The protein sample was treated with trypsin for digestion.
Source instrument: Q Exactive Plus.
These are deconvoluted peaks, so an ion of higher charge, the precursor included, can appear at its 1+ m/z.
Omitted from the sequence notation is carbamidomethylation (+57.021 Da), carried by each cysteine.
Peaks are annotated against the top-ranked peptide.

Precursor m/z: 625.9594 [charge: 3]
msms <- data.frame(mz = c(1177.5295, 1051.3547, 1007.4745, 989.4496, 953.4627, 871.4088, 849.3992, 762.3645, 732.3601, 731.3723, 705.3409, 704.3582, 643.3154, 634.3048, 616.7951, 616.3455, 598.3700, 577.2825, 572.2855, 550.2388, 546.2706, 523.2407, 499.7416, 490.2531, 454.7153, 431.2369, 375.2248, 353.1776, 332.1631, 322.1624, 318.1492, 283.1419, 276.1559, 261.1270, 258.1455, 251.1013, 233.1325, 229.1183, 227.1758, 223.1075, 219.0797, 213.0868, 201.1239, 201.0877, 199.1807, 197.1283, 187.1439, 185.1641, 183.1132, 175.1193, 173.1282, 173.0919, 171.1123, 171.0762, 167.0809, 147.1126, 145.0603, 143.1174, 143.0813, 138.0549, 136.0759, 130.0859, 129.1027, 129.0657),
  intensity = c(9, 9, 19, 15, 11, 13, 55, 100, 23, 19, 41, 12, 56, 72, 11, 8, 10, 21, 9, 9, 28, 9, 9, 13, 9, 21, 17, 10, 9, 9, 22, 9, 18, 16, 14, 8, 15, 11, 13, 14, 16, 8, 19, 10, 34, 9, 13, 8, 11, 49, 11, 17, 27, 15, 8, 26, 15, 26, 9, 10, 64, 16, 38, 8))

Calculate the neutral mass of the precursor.
Applying (m/z − 1.00728) × 3 yields 1874.856 Da.

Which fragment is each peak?
147.1126 (y1 +K); 276.1559 (y2 +E); 375.2248 (y3 +V); 490.2531 (y4 +D); 577.2825 (y5 +S); 634.3048 (y6 +G); 705.3409 (y7 +A); 353.1776 (y7++); 762.3645 (y8 +G); 849.3992 (y9 +S); 1007.4745 (y11 +GT); 171.1123 (b2 +VA); 318.1492 (b3 +M(ox)); 431.2369 (b4 +L); 129.1027 (y1-H2O); 130.0859 (y1-NH3); 258.1455 (y2-H2O); 989.4496 (y11-H2O); 1177.5295 (y13-H2O); 704.3582 (b7-CH4SO); 143.1174 (a2); 129.0657 (GA internal); 145.0603 (SG internal); 173.1282 (LS-CO internal); 183.1132 (LS-H2O internal); 201.1239 (LS internal); 219.0797 (AM(ox) internal); 223.1075 (SY-CO internal); 229.1183 (VE internal); 233.1325 (M(ox)L-CO internal); 251.1013 (SY internal); 261.1270 (M(ox)L internal); 332.1631 (AM(ox)L internal); 136.0759 (Y immonium)

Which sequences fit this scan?
  VAM(ox)LSYSTGTSGAGSDVEK (very high, 99%)

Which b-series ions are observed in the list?
b2, b3 and b4.

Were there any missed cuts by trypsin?
Missed cleavages: none.

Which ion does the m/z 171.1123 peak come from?
m/z 171.1123 represents b2, namely the first 2 residues (VA), charge 1+.